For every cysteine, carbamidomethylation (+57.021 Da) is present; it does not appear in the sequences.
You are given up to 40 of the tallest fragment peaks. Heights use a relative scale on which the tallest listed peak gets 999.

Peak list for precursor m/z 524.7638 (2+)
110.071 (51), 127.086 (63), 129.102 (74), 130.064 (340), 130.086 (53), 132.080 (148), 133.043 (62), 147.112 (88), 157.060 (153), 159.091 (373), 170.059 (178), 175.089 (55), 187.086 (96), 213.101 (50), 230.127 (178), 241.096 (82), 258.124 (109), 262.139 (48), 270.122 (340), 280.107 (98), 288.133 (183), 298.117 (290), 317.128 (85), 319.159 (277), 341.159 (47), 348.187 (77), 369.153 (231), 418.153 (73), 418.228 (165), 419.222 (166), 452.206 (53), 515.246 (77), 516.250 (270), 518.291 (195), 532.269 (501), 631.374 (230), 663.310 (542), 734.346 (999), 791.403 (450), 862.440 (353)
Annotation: y8 at 791.40 | imm W at 159.09 | y9 at 862.44 | prec-NH3²⁺ at 516.25 | y7 at 631.37 | y6 at 518.29 | a2 at 230.13 | y5 at 419.22 | b2 at 258.12 | y1 at 147.11 | y4 at 348.19 | y1-H2O at 129.10 | b3 at 418.15 | imm C(cam) at 133.04 | y1-NH3 at 130.09
Matches:
* WACLVAGGSK | near certain
PTMs: only the fixed ones
Formula: C46H73N13O13S
Mass error: -3.9 ppm
Explained intensity: 35%
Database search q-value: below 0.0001
Species: Homo sapiens
Observed mass: 1047.513 Da
Stretches of unproven order: G7-S9
Probable co-eluting peptide: EWAMNVGDK, 2+, precursor 525.24. Ions: y2 at 262.14 | y3 at 319.16 | y4 at 418.23 | y5 at 532.27 | y6 at 663.31 | y7 at 734.35

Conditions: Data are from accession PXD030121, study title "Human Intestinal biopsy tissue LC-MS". Species sampled: Homo sapiens. Experimental condition: material: colon biopsy tissue; clinical group: severe ulcerative colitis; treatment: none (no infliximab history). Protease used: trypsin. The instrument was Orbitrap Exploris 480, and the fragmentation method was HCD.